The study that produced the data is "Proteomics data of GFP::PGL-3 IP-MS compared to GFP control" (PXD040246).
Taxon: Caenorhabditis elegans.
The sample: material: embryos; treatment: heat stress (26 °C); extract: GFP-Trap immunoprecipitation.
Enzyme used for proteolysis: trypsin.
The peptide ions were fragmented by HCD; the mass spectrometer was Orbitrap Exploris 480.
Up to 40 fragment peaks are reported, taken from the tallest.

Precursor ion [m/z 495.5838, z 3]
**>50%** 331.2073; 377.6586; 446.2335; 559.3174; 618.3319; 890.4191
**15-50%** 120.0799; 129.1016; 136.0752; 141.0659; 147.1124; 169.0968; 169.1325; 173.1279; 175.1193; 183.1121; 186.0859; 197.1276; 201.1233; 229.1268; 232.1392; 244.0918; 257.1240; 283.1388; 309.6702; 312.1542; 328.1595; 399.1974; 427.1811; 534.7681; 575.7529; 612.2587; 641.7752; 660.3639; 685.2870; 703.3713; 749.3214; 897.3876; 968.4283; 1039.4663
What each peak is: 175.1193 = y1; 232.1392 = y2; 331.2073 = y3; 446.2335 = y4; 559.3174 = y5; 660.3639 = y6; 890.4191 = y8; 186.0859 = b3; 257.1240 = b4; 328.1595 = b5; 399.1974 = b6; 534.7681 = y10-H2O++; 229.1268 = a4; 312.1542 = PVD internal; 427.1811 = PVDD internal
Sequence: GGAAAAPVDDTIDVGR
Posterior probability: 99%
Mods: none
Mass error: +1.9 ppm
Share of listed intensity explained: 43%
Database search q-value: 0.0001
Protein match: Methionine--tRNA ligase, cytoplasmic (mars-1, Q20970)
Neutral mass: 1483.730 Da